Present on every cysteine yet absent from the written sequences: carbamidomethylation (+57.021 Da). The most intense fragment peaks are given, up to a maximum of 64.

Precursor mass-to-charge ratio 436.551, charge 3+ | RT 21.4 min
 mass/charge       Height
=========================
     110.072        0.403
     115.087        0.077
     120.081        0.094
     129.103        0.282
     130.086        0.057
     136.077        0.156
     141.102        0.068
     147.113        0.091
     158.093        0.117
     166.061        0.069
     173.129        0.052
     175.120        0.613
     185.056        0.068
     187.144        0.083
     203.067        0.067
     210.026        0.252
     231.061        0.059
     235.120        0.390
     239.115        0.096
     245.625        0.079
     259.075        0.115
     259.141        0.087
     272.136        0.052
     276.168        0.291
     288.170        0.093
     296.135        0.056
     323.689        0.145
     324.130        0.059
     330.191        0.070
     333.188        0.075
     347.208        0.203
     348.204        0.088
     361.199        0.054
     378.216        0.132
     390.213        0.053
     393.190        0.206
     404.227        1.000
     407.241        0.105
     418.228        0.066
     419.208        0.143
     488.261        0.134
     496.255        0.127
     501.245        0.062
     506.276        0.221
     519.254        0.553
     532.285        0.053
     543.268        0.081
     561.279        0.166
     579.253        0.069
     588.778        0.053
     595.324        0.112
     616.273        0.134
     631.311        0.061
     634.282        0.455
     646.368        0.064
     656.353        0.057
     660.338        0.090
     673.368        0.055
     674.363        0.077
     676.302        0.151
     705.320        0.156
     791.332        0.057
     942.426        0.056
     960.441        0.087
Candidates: {"LPHTGPADDGATR": "high"}
Share of listed intensity explained: 64%
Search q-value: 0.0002
Protein: Plakophilin 4 (Pkp4, F1M2K6)
Location: 452-464
Observed mass: 1306.631 Da
Order taken from the database: L1-H3, T4-G5
Fragment ions: 175.12 [y1] | 276.17 [y2] | 347.21 [y3] | 404.23 [y4] | 519.25 [y5] | 634.28 [y6] | 705.32 [y7] | 960.44 [y10] | 348.20 [b3] | 506.28 [b5] | 674.36 [b7] | 158.09 [y1-NH3] | 259.14 [y2-NH3] | 501.25 [y5-H2O] | 616.27 [y6-H2O] | 942.43 [y10-H2O] | 588.78 [y12-H2O++] | 330.19 [b3-H2O] | 488.26 [b5-H2O] | 656.35 [b7-H2O] | 646.37 [a7] | 203.07 [internal-DD-CO] | 231.06 [internal-DD] | 235.12 [internal-PH] | 239.12 [internal-HT] | 296.14 [internal-HTG] | 393.19 [internal-PHTG] | 561.28 [internal-PHTGPA] | 110.07 [Imm-H]

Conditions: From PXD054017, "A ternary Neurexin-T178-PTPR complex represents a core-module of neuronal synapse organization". Organisms in this study: Mus musculus and Rattus norvegicus. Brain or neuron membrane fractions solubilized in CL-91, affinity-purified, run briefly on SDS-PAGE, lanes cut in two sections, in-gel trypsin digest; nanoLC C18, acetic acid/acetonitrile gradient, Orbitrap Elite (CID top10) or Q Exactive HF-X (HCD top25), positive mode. Protease: trypsin. These are HCD spectra.